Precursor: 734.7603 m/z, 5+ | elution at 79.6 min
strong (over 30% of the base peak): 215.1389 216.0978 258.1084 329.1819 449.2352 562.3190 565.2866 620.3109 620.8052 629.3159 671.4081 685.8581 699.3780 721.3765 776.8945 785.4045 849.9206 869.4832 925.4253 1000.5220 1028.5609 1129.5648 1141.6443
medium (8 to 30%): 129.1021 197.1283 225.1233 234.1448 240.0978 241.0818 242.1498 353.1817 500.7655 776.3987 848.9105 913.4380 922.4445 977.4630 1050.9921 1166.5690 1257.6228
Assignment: ELQDEKAELQKIC[+57.0215]EEQEQALQEMGLHLSQSK
Confidence: moderate, 70%
Other possibilities: EQLDEKAELQKIC[+57.0215]EEQEQALQEMGLHLSQSK - very low, 20%
These differ by one swap of neighbours.
Assigned peaks (best match):
  129.1021 y1-H2O
  215.1389 a2
  216.0978 int(SQ)
  225.1233 y4(2+)
  234.1448 y2
  240.0978 int(EQ-H2O)
  242.1498 int(LQ)
  258.1084 int(EQ)
  329.1819 int(EKA)
  353.1817 b3-H2O
  449.2352 y4
  500.7655 y9(2+)
  562.3190 y5
  565.2866 y10(2+)
  620.3109 y11-H2O(2+)
  620.8052 y11-NH3(2+)
  629.3159 y11(2+)
  685.8581 y12(2+)
  699.3780 y6
  721.3765 y13(2+)
  776.3987 y14-H2O(2+)
  776.8945 y14-NH3(2+)
  785.4045 y14(2+)
  848.9105 b14-H2O(2+)
  849.9206 y15(2+)
  869.4832 y8
  913.4380 b15-H2O(2+)
  922.4445 b15(2+)
  925.4253 b8-H2O
  977.4630 b16-H2O(2+)
  1000.5220 y9
  1050.9921 b17(2+)
  1129.5648 y10
  1166.5690 b10-H2O
  1257.6228 y11

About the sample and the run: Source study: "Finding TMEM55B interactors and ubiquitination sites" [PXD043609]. Source organism: Homo sapiens. Sample conditions: strain: U2OS; material: cells; genotype: overexpression of TMEM55B-GFP; extract: GFP immunoprecipitation, gel bands. The digestion used trypsin. Spectra were acquired by HCD fragmentation; the instrument was Orbitrap Fusion Lumos.